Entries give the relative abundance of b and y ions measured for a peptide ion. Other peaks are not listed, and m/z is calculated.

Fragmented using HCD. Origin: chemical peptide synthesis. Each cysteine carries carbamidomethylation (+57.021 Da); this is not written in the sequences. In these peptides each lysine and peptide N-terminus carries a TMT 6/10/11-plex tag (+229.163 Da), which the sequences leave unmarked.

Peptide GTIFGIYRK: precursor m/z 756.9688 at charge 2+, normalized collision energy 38
287.192:320 b1
376.276:999 y1
388.239:719 b2
433.276:30 y5 2+
501.323:490 b3
506.811:50 y6 2+
532.377:70 y2
563.353:60 y7 2+
569.335:150 b8 2+
613.877:40 y8 2+
648.392:280 b4
695.440:110 y3
705.413:350 b5
808.524:40 y4
818.497:260 b6
865.546:250 y5
981.561:130 b7
1012.614:290 y6
1125.698:150 y7
1137.662:140 b8
1226.746:110 y8

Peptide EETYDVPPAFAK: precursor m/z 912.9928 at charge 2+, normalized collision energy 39
359.213:170 b1
376.276:220 y1
430.266:40 y6 2+
447.313:160 y2
488.255:190 b2
589.303:130 b3
594.381:140 y3
665.418:70 y4
752.366:60 b4
762.471:200 y5
859.524:559 y6
867.393:999 b5
958.592:70 y7
966.462:170 b6
1063.515:30 b7
1073.619:10 y8
1236.683:10 y9

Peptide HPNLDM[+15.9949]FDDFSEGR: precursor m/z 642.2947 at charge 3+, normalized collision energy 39
175.119:140 y1
232.140:250 y2
232.645:20 b2 2+
289.666:639 b3 2+
346.208:120 b4 2+
361.183:60 y3
367.229:999 b1
403.722:569 b5 2+
413.172:10 y7 2+
448.215:200 y4
464.282:20 b2
477.239:70 b6 2+
578.325:170 b3
595.283:400 y5
691.409:50 b4
710.310:260 y6
806.436:140 b5
825.337:220 y7
953.471:10 b6
972.406:130 y8

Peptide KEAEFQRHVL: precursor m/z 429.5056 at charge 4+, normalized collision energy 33
132.102:130 y1
231.170:70 y2
294.218:20 b1 2+
358.739:140 b2 2+
368.229:20 y3
394.258:140 b3 2+
400.232:40 y6 2+
449.931:889 b7 3+
458.779:380 b4 2+
495.617:999 b8 3+
524.330:40 y4
528.640:150 b9 3+
532.313:80 b5 2+
596.342:120 b6 2+
652.389:50 y5
674.393:350 b7 2+
742.922:50 b8 2+
799.457:20 y6

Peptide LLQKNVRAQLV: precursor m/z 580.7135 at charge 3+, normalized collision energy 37
118.086:228 y1
231.170:442 y2
343.254:699 b1
456.338:328 b2
471.331:599 b4 2+
528.352:913 b5 2+
577.887:828 b6 2+
578.872:300 y8 2+
584.397:200 b3
642.901:485 y9 2+
655.937:100 b7 2+
685.436:157 y6
691.456:328 b8 2+
699.443:999 y10 2+
755.485:243 b9 2+
799.478:185 y7

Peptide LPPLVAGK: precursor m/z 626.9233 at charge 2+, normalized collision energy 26
343.254:729 b1
376.276:10 y1
407.273:40 y6 2+
433.297:40 y2
440.307:30 b2
455.800:999 y7 2+
504.334:60 y3
603.403:30 y4
650.444:10 b4
716.487:10 y5
749.512:20 b5
813.540:40 y6
910.592:450 y7

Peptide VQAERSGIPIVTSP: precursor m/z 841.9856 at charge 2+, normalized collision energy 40
116.071:719 y1
203.103:440 y2
304.150:10 y3
329.239:300 b1
457.297:190 b2
479.269:200 b7 2+
528.334:110 b3
535.811:380 b8 2+
584.338:999 b9 2+
613.356:20 y6
640.880:829 b10 2+
657.377:140 b4
690.414:400 b11 2+
740.938:160 b12 2+
784.454:80 b13 2+
813.478:50 b5
900.510:20 b6
957.531:100 b7
1026.594:90 y10
1070.616:200 b8
1167.668:30 b9
1226.674:30 y12
1280.752:110 b10
1354.733:70 y13
1379.821:30 b11

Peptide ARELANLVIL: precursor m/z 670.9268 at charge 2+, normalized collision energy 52
132.102:50 y1
245.186:70 y2
301.207:190 b1
385.740:290 b5 2+
442.761:999 b6 2+
457.308:160 b2
499.303:40 b7 2+
586.351:110 b3
699.435:90 b4
770.472:160 b5
884.515:539 b6
997.599:30 b7

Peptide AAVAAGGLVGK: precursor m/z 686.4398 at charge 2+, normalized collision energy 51
301.207:979 b1
372.244:999 b2
376.276:80 y1
433.297:200 y2
471.313:450 b3
532.366:70 y3
542.350:270 b4
613.387:90 b5
645.450:10 y4
670.409:110 b6
702.471:10 y5
727.430:110 b7
759.493:20 y6
830.530:10 y7
840.514:10 b8
901.567:10 y8

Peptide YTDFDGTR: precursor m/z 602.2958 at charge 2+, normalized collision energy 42
175.119:360 y1
276.167:20 y2
298.145:50 y5 2+
333.188:999 y3
393.234:140 b1
448.215:30 y4
494.281:70 b2
595.283:300 y5
609.308:480 b3
710.310:40 y6
756.377:70 b4
811.358:60 y7
871.404:230 b5
928.425:60 b6

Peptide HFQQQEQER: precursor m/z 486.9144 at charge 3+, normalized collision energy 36
175.119:260 y1
184.118:60 b1 2+
257.652:30 b2 2+
304.162:60 y2
321.682:260 b3 2+
367.229:999 b1
385.711:120 b4 2+
432.220:170 y3
449.740:20 b5 2+
514.298:350 b2
561.263:240 y4
642.356:200 b3
689.321:250 y5
770.415:20 b4
817.380:160 y6
945.438:30 y7

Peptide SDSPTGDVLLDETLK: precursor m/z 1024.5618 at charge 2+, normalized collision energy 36
317.202:120 b1
376.276:549 y1
432.229:999 b2
489.360:220 y2
519.261:390 b3
590.407:260 y3
616.314:20 b4
717.362:100 b5
719.450:490 y4
765.435:30 y12 2+
774.383:60 b6
834.477:250 y5
889.410:699 b7
947.561:210 y6
988.478:260 b8
1060.645:180 y7
1101.562:220 b9
1159.714:250 y8
1214.647:120 b10
1274.740:40 y9
1329.674:300 b11
1331.762:80 y10
1432.810:40 y11
1458.716:80 b12
1529.862:160 y12
1559.764:60 b13
1616.894:180 y13
1672.848:50 b14
1731.921:30 y14